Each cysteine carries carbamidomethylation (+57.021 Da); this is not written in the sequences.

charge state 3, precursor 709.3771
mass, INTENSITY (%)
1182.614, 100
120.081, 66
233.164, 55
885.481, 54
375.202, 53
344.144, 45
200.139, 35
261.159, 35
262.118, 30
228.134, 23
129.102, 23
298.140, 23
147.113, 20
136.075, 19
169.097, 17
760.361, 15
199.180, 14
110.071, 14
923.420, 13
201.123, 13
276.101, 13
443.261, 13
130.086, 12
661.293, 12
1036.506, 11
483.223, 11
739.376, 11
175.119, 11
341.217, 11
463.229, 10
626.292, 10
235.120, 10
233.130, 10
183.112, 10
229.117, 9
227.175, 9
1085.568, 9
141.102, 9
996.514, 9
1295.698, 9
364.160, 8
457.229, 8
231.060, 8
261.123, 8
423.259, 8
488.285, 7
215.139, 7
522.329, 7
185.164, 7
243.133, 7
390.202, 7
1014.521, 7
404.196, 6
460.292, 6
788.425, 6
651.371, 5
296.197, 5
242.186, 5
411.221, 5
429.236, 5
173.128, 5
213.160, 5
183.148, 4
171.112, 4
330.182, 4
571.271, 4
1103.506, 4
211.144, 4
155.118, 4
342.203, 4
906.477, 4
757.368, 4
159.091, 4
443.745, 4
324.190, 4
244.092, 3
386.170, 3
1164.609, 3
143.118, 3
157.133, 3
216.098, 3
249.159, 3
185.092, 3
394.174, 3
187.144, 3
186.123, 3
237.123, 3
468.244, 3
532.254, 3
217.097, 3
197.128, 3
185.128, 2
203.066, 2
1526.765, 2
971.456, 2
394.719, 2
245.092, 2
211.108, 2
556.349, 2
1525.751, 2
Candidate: IFNLIDDLPAEPHEVYLK
Confidence: 99%
Other contenders: none in contention
Modifications: none; Precursor error: -0.0 ppm; Matched intensity: 77%; Bond coverage: 14 of 17; Precursor neutral mass: 2125.109 Da; Peptide ends: one end was not made by the enzyme; Order taken from the database: I1-F2, Y16-L17
Peak identities: imm H 110.07 | imm F 120.08 | y1-18 129.10 | y1-17 130.09 | imm Y 136.08 | internal PA-28 141.10 | y1 147.11 | internal PA 169.10 | internal LP-28 183.15 | internal LI-28 199.18 | internal NL-28 200.14 | internal ID-28 201.12 | internal DD-28 203.07 | internal LP 211.14 | internal LI 227.18 | internal NL 228.13 | internal ID 229.12 | internal DD 231.06 | a2 233.16 | internal PH 235.12 | y2-18 242.19 | b2 261.16 | internal FN 262.12 | internal PAE 298.14 | internal NLI 341.22 | internal LID 342.20 | internal IDD 344.14 | internal EPH 364.16 | b3 375.20 | y6(2+) 394.72 | internal LPAE 411.22 | y3 423.26 | internal LIDD 457.23 | a4 460.29 | internal PHEV 463.23 | b4 488.29 | y4 522.33 | internal PAEPH 532.25 | internal PHEVY 626.29 | y5 651.37 | internal PAEPHE 661.29 | internal PHEVYL 739.38 | y6 788.43 | y7 885.48 | y8-18 996.51 | y8 1014.52 | y9 1085.57 | y10-18 1164.61 | y10 1182.61 | y11 1295.70 | y13 1525.75 | y13 isotope 1526.77

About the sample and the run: Organisms in this study: Spodoptera frugiperda and Trichoplusia ni. Sample details: strain: Sf21; material: cells; extract: tryptic peptides, high pH reversed-phase prefractionated; method: MaxQuant Andromeda peak list, HCD FTMS. Proteins were digested with trypsin. Charge deconvolution was applied to those fragments whose charge was readable.